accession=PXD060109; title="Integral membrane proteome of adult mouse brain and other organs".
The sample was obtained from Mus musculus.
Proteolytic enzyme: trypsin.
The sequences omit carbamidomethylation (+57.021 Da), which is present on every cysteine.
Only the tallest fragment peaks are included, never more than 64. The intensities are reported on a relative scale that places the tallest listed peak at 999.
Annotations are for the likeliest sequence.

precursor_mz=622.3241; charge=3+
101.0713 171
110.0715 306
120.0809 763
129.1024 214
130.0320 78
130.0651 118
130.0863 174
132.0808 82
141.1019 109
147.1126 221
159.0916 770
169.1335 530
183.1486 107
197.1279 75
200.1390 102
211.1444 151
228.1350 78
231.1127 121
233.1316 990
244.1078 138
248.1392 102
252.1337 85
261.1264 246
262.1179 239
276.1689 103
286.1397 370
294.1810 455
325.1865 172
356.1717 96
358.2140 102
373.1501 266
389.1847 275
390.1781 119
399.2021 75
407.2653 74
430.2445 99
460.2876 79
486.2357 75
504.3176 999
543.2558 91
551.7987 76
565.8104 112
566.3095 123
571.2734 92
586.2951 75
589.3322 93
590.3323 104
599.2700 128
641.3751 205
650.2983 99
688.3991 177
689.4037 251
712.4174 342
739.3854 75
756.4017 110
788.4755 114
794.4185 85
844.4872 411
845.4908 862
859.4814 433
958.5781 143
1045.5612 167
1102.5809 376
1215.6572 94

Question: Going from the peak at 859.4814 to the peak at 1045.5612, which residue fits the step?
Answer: The interval measures 186.0798 and matches tryptophan (W), residue mass 186.0793.

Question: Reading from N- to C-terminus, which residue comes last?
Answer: Lysine, i.e. K.

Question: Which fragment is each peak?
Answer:
y4 504.3176
a2 233.1316
immonium W 159.0916
immonium F 120.0809
y2 294.1810
y7 859.4814
y9 1102.5809
y6 712.4174
immonium H 110.0715
b3 389.1847
b2 261.1264
internal FN 262.1179
y1 147.1126
y1-H2O 129.1024
y5 641.3751
y1-NH3 130.0863
b3-CH4SO 325.1865
immonium Q 101.0713
y8 1045.5612
internal PI 211.1444
internal GW 244.1078
internal QFN 390.1781
b7-CH4SO 756.4017
internal PI-CO 183.1486
internal PIF 358.2140
internal NL-CO 200.1390
b5 650.2983
y7 2+ 430.2445
internal FAH 356.1717
y10 1215.6572
internal NL 228.1350
y9 2+ 551.7987
b5-CH4SO 586.2951
b2-CH4SO 197.1279
y3 407.2653

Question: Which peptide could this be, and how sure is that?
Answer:
#1 M[Oxidation]LQFNLGWFAHPIFK (very high, 99%)
Likely co-fragmented peptide: GDLIGVVEALTR/2 at m/z 621.86, with y2 276.1689, b3 286.1397, y4 460.2876, y5 589.3322, y6 688.3991, y8 844.4872